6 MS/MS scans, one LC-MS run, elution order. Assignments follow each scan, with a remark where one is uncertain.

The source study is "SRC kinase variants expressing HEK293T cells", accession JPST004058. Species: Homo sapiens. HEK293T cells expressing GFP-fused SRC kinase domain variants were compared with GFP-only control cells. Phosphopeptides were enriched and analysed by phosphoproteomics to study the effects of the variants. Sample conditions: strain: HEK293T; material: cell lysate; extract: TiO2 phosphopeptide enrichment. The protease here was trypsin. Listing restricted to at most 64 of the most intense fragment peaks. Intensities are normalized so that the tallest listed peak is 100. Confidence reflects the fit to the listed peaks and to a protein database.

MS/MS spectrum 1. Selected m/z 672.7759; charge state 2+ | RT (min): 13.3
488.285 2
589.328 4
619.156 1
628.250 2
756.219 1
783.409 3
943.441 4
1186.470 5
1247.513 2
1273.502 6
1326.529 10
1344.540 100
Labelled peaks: y4 (488.285); y5 (589.328); b5 (619.156); y10-H2O^2 (628.250); b6 (756.219); y7 (783.409); y8 (943.441); y9 (1186.470); y10 (1273.502); parent (1344.540)
Candidate peptides:
1. ASY(+79.97)C(+57.02)GHTEIAR, probability 99%

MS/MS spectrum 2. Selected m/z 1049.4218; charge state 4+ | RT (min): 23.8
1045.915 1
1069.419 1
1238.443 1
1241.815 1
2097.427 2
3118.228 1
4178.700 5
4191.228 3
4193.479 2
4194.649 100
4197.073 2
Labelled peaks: no ion series assigned
Candidate peptides: unknown

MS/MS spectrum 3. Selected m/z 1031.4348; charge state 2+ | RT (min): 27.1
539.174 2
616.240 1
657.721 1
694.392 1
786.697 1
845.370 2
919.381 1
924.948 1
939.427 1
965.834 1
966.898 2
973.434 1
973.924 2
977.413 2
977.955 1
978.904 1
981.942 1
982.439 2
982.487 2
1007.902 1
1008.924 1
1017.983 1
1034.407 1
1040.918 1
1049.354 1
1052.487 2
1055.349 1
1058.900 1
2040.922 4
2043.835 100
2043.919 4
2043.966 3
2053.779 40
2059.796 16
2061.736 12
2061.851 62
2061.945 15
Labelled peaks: b6 (694.392); y15^2 (966.898); parent-H3PO4^2 (982.439); parent (2061.851)
Candidate peptides:
1. EPPTIRPNS(+79.97)PY(+79.97)DLC(+57.02)SR, probability 35%
2. EPPTIRPNS(+79.97)PYDLC(+57.02)S(+79.97)R, probability 15%
3. EPPTIRPNSPY(+79.97)DLC(+57.02)S(+79.97)R, probability 5%
4. anything else, probability 45%

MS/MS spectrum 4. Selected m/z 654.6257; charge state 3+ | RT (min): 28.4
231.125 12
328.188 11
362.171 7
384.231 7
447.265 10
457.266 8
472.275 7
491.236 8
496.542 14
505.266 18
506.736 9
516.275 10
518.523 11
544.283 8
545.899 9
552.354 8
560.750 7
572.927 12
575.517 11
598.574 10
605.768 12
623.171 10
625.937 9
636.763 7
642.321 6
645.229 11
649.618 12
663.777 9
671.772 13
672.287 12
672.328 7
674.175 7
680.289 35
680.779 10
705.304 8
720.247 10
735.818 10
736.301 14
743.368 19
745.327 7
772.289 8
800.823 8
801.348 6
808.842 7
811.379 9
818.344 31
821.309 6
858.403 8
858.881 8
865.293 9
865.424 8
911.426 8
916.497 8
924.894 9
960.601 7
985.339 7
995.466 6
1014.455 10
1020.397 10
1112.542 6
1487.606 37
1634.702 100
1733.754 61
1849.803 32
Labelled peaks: b3 (328.188); int. DVF (362.171); y4 (505.266); y9-NH3^2 (506.736); y10^2 (636.763); y5 (642.321); y11-NH3^2 (671.772); b6-H2O (672.328); y11^2 (680.289); y6 (743.368); y13-H2O^2 (808.842); y14-NH3^2 (858.881); y15^2 (924.894); y12 (1487.606); y13 (1634.702); y14 (1733.754)
Candidate peptides:
1. LDVFQSY(+79.97)QSATHEQTK, probability 90%
2. LDVFQSYQS(+79.97)ATHEQTK, probability 10%

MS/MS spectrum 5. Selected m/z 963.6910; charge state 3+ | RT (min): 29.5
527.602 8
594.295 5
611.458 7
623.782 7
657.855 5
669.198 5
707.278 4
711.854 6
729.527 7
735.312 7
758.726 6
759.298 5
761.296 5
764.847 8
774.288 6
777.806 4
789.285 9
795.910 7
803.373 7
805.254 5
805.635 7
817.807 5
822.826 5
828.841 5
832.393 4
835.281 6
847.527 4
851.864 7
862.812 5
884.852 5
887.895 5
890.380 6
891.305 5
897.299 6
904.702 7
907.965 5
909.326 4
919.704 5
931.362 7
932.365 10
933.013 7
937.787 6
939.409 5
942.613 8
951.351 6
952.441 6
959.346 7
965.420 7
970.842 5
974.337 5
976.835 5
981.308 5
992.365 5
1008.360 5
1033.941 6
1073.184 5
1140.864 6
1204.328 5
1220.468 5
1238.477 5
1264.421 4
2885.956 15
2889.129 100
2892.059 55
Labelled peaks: y5 (594.295); b14-H3PO4^2 (862.812); y8 (939.409); b7 (951.351)
Candidate peptides:
1. SKDYDVY(+79.97)SDNDIC(+57.02)S(+79.97)QESEDNFAK, probability 25%
2. SKDY(+79.97)DVYSDNDIC(+57.02)S(+79.97)QESEDNFAK, probability 15%
3. anything else, probability 60%

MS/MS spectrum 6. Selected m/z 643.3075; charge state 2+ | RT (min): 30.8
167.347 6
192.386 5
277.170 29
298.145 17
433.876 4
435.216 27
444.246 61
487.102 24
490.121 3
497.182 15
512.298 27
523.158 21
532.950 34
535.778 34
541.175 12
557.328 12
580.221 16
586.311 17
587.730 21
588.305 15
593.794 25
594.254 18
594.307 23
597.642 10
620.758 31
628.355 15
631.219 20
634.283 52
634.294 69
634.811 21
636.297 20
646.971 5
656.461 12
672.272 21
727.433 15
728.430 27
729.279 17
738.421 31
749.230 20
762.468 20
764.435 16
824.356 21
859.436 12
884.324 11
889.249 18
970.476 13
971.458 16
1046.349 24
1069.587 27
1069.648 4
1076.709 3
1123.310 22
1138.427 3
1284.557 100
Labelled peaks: b3-H2O (298.145); y4 (444.246); b4-H2O (541.175); y5 (557.328); parent-H2O^2 (634.294); y7 (727.433); b6 (729.279); b7-H2O (824.356); y8 (970.476)
Candidate peptides:
1. DTVY(+79.97)AVIPAEK, probability 90%